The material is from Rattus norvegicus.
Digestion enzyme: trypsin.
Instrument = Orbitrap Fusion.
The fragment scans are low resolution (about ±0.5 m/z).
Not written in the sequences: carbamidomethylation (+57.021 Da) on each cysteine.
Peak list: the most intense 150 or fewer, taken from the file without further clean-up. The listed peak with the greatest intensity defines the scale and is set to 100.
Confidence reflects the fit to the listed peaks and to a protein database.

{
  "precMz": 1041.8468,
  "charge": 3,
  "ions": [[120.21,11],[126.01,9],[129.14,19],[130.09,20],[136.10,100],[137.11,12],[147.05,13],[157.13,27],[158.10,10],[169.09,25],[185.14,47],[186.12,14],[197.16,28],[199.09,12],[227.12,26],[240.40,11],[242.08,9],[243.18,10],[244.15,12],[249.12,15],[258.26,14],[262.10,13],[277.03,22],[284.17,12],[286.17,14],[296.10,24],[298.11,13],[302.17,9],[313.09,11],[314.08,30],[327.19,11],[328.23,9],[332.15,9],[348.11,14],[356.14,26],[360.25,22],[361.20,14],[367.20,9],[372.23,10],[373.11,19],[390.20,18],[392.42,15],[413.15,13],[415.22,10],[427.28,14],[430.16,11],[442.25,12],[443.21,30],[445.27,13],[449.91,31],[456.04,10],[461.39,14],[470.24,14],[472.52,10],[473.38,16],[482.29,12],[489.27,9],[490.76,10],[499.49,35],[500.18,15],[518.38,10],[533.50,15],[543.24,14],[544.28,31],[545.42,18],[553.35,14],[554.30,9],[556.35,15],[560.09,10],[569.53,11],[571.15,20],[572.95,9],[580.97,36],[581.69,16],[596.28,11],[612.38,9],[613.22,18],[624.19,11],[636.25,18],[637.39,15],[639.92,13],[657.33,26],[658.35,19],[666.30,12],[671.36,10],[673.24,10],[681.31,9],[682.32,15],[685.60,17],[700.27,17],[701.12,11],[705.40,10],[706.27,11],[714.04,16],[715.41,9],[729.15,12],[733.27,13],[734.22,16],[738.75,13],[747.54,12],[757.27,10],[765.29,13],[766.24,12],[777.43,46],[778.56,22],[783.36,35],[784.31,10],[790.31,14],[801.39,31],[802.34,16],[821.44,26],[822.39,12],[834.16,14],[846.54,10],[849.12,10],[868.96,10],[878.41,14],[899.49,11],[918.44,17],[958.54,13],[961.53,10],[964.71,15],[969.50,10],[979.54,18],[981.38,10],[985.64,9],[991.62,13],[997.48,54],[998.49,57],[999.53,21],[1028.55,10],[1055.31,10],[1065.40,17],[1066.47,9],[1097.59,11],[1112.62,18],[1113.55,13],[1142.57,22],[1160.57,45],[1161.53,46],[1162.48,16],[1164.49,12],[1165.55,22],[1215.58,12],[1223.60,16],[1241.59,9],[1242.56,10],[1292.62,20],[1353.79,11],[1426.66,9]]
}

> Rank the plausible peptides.
SPEEGAETPVYLALLPSGAEGPHGQFVQDK (firm)

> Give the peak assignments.
mz,ion
129.14,y1-H2O
130.09,y1-NH3
136.10,immonium Y
147.05,y1
157.13,a2
185.14,b2
244.15,y2-H2O
262.10,y2
314.08,b3
372.23,y3-H2O
390.20,y3
443.21,b4
449.91,b9²⁺
489.27,y4
499.49,b10²⁺
500.18,b5
580.97,b11²⁺
682.32,b7-H2O
700.27,b7
777.43,y15²⁺
783.36,b8-H2O
784.31,b8-H2O iso1
801.39,b8
802.34,b8 iso1
821.44,y7
822.39,y7 iso1
834.16,y16²⁺
958.54,y8
997.48,b10
1112.62,y10
1142.57,b11-H2O
1160.57,b11
1223.60,y11-H2O
1241.59,y11

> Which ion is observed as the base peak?
m/z 136.10, ion immonium Y, the immonium ion of tyrosine.

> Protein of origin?
Carbonyl reductase (NADPH) (Cbr1l2, A0A0G2K658), residues 295 to 324; number of other genes with the same peptide: 2.

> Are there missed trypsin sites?
No missed sites.